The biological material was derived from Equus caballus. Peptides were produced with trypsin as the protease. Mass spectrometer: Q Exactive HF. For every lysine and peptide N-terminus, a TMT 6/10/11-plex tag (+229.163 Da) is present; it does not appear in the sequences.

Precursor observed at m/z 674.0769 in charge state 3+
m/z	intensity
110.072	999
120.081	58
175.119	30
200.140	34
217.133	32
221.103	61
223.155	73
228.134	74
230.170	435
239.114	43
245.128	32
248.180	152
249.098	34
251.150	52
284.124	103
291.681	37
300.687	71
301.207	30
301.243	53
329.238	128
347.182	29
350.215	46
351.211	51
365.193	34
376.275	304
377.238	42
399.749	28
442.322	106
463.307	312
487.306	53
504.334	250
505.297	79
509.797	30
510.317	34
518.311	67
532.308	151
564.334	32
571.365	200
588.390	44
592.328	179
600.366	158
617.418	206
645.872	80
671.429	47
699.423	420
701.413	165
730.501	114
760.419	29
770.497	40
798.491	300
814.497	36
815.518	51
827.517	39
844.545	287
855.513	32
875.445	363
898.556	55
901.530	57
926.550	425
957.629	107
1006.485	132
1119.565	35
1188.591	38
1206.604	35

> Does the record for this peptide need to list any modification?
Nope.

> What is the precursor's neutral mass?
Mass (neutral) 2019.209 Da, computed as (m/z − 1.00728) × 3.

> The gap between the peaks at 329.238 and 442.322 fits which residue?
Observed 113.084, residue mass 113.084, matched to leucine or isoleucine (L/I).

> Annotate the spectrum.
110.072 = immonium H; 200.140 = internal-QV-CO; 223.155 = internal-HI-CO; 228.134 = internal-QV; 230.170 = whole tag; 251.150 = internal-HI; 301.243 = a1+; 329.238 = b1+; 365.193 = internal-VQH; 376.275 = y1+; 442.322 = b2+; 487.306 = y2-NH3+; 504.334 = y2+; 532.308 = b7++; 571.365 = b3+; 617.418 = y3+; 645.872 = b9++; 671.429 = a4+; 699.423 = b4+; 730.501 = y4+; 770.497 = a5+; 798.491 = b5+; 827.517 = y5-NH3+; 844.545 = y5+; 898.556 = a6+; 926.550 = b6+; 957.629 = y6+

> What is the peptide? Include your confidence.
1. VIEQVQHINLLQK 99%

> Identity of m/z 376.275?
m/z 376.275 is labelled y1+, which refers to the last residue (K), charge 1+.

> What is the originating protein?
Fibrinogen alpha chain (FGA, A0A3Q2HTG2), residues 142 to 154.

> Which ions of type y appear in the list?
y1, y2, y3, y4, y5 and y6.